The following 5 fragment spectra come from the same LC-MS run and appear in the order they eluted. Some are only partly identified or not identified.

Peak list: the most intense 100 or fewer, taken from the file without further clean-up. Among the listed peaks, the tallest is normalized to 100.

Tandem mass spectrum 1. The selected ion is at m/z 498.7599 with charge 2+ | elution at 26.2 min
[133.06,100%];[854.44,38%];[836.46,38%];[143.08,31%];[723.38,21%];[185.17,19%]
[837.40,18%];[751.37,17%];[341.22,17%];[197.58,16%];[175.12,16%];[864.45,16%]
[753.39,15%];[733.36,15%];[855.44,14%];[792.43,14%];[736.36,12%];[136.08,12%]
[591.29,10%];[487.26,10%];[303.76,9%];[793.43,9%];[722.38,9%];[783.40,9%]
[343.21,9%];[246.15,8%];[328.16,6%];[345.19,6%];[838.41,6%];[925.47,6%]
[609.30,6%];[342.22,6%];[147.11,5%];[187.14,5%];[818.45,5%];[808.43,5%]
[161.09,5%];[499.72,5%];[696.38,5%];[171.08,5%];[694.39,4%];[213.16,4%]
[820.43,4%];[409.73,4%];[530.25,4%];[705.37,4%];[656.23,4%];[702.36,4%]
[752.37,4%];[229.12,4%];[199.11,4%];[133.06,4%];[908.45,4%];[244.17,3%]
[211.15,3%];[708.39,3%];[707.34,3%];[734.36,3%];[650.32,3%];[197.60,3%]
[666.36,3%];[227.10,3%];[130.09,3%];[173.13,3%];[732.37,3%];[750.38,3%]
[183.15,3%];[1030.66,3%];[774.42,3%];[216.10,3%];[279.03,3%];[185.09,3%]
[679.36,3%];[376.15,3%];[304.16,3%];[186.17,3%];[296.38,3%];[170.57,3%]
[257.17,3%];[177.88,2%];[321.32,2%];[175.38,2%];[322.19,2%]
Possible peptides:
* AATSRYTLN, very high
Theoretical neutral mass: 995.5036 Da
Matched intensity: 53%
Bond coverage: 8 of 8
Peptide ends: one end was not made by the enzyme
Labelled peaks: y1 (133.06), y2 (246.15), y5 (666.36), y6 (753.39), y7 (854.44), y8 (925.47), b2 (143.08), b5 (487.26), b6 (650.32), b7 (751.37), b8 (864.45), y2-NH3 (229.12), y6-NH3 (736.36), y8-NH3 (908.45), b7-H2O (733.36), a7 (723.38), a8 (836.46), internal TSR (345.19), immonium Y (136.08), b7-H2O 13C (734.36), b7 13C (752.37), y7 13C (855.44)

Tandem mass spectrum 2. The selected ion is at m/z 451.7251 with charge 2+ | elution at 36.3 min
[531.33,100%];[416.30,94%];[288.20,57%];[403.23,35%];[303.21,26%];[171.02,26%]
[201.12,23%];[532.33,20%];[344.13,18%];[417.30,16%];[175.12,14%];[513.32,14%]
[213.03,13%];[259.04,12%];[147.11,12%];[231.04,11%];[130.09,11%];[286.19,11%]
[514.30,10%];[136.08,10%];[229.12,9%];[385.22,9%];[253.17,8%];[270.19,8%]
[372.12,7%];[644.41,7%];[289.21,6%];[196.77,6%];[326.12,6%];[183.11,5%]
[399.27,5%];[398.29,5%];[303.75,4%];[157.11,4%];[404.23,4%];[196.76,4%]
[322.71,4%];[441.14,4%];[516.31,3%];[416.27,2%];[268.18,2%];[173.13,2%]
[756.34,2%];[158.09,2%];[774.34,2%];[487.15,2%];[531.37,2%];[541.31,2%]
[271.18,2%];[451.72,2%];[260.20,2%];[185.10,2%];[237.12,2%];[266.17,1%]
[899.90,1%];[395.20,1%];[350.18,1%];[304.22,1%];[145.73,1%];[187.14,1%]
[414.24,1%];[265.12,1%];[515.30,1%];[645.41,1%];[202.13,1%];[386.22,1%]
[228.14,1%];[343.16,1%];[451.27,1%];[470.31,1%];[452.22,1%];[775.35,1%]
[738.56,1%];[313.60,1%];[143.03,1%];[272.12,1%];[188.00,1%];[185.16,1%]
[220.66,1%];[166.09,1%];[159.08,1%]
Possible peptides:
* C[Pyro-carbamidomethyl]DIDIRK, moderate
Labelled peaks: y1 (147.11), y2 (303.21), y3 (416.30), y4 (531.33), y4 2+ (266.17), y5 (644.41), y5 2+ (322.71), b2 (259.04), b3 (372.12), b4 (487.15), b6 (756.34), y1-NH3 (130.09), y2-NH3 (286.19), y3-H2O (398.29), y3-NH3 (399.27), y4-H2O (513.32), y4-NH3 (514.30), a2 (231.04), a3 (344.13), p 2+ (451.72), internal DI-CO (201.12), internal DI (229.12), internal IR (270.19), internal DIR (385.22), internal DI-CO 13C (202.13), y2 13C (304.22), internal DIR 13C (386.22), y3 13C (417.30), p 2+ 13C (452.22), y4-NH3 13C (515.30), y4 13C (532.33), y5 13C (645.41)

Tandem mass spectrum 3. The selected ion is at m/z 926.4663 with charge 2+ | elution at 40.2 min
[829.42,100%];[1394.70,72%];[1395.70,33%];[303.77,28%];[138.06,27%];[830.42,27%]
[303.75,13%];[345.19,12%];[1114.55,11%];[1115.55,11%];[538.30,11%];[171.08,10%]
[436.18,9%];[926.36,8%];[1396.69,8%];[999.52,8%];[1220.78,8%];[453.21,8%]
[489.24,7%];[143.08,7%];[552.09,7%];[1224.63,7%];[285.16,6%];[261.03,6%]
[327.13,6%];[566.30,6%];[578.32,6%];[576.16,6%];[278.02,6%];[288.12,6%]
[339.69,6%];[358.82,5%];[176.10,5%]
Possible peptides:
* GETGLP[Oxidation]GPQGIP[Oxidation]GAVGSP[Oxidation]GR, low
Labelled peaks: y3 (345.19), y5 (489.24), y9 (829.42), y11 (999.52), y13 (1224.63), y15 (1394.70), b3 (288.12), b4-H2O (327.13), internal P[Oxidation]G-CO (143.08), internal P[Oxidation]G (171.08), internal GAVG (285.16), internal P[Oxidation]GPQG (453.21), internal P[Oxidation]GPQGI (566.30), y9 13C (830.42), y15 13C (1395.70)

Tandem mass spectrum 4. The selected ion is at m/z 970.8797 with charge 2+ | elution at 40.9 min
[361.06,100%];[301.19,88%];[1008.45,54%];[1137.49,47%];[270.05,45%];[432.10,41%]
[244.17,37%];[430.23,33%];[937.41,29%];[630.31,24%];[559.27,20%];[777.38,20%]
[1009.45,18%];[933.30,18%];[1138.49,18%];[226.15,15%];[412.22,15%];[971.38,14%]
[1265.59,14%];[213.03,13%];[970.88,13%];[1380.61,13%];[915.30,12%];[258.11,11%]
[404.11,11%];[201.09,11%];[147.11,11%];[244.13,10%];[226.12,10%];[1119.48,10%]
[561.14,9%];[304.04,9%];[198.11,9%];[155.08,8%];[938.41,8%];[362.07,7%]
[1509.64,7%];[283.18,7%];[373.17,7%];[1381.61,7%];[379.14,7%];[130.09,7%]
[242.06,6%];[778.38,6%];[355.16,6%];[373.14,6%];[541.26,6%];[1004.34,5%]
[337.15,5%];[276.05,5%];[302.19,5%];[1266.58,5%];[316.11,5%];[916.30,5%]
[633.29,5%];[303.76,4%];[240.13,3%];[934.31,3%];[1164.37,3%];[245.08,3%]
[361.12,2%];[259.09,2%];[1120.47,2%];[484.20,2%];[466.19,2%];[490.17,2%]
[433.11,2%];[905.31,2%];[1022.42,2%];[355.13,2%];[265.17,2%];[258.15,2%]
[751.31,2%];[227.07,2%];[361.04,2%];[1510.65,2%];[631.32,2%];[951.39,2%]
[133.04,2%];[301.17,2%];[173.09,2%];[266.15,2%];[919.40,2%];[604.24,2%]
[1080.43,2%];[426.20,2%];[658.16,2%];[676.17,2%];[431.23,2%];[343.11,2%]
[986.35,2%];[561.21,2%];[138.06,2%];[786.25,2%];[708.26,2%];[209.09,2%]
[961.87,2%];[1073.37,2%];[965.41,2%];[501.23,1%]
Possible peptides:
* C[Pyro-carbamidomethyl]C[Carbamidomethyl]GAEDKEAC[Carbamidomethyl]FAEEGPK, high
Theoretical neutral mass: 1939.7387 Da
Matched intensity: 85%
Bond coverage: 15 of 16
Labelled peaks: y1 (147.11), y2 (244.17), y3 (301.19), y4 (430.23), y5 (559.27), y6 (630.31), y7 (777.38), y8 (937.41), y9 (1008.45), y10 (1137.49), y11 (1265.59), y11 2+ (633.29), y12 (1380.61), b2 (304.04), b3 (361.06), b4 (432.10), b5 (561.14), b6 (676.17), b8 (933.30), b9 (1004.34), b10 (1164.37), y1-NH3 (130.09), y2-H2O (226.15), y3-H2O (283.18), y4-H2O (412.22), y5-H2O (541.26), y8-H2O (919.40), y10-H2O (1119.48), b6-H2O (658.16), b7-H2O (786.25), b8-H2O (915.30), a2 (276.05), a4 (404.11), a8 (905.31), p-H2O 2+ (961.87), p 2+ (970.88), internal GP (155.08), internal AE-CO (173.09), internal AE (201.09), internal ED-H2O (227.07), internal KE-H2O (240.13), internal DK (244.13), internal ED (245.08), internal GAE (258.11), internal KE (258.15), internal EE (259.09), internal AED (316.11), internal EAC[Carbamidomethyl]-H2O (343.11), internal EDK-H2O (355.16), internal EAC[Carbamidomethyl] (361.12), internal GAED (373.14), internal EDK (373.17), internal AC[Carbamidomethyl]F (379.14), immonium C(cam) (133.04), y3 13C (302.19), b3 13C (362.07), y4 13C (431.23), b4 13C (433.11), y6 13C (631.32), y7 13C (778.38), b8-H2O 13C (916.30), b8 13C (934.31), y8 13C (938.41), p 2+ 13C (971.38), y9 13C (1009.45), y10 13C (1138.49), y12 13C (1381.61)

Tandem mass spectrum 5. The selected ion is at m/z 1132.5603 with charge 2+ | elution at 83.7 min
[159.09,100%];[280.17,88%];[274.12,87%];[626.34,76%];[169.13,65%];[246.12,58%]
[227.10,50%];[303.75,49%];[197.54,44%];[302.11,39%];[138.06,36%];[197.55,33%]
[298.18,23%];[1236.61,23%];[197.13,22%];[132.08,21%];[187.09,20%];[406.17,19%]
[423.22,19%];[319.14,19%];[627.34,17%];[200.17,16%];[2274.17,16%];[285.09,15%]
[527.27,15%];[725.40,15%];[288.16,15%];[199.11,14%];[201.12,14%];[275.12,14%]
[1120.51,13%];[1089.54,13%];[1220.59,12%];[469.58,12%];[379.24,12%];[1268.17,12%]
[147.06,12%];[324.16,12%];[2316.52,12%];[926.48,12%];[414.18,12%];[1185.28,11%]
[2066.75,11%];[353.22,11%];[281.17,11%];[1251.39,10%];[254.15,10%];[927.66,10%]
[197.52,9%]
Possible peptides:
* VPVGC[Carbamidomethyl]LVSNYFPEPVTVSWN, high
Theoretical neutral mass: 2263.0983 Da
Matched intensity: 50%
Bond coverage: 9 of 19
Peptide ends: one end was not made by the enzyme
Labelled peaks: y2 (319.14), y3 (406.17), b2 (197.13), b4 (353.22), b6 (626.34), b7 (725.40), b9 (926.48), b10 (1089.54), b11 (1236.61), y2-NH3 (302.11), a2 (169.13), internal PVG (254.15), internal PVT-H2O (280.17), internal TVS (288.16), internal PVT (298.18), internal PEP (324.16), internal PVGC[Carbamidomethyl] (414.18), internal PEPV (423.22), internal PVGC[Carbamidomethyl]L (527.27), immonium W (159.09), internal PVT-H2O 13C (281.17), b6 13C (627.34)

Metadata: The sample analysed here came from Equus caballus. Label-free proteomics of horse cheek tooth dental pulp to characterise protein changes with ageing and dental disease. Teeth came from mature adult, old healthy and diseased (apical infection) horses, with old healthy teeth as age-matched controls for disease. The sample: material: dental pulp of cheek tooth; extract: guanidine hydrochloride extract. Proteolysis was carried out with trypsin. The instrument used was Q Exactive HF.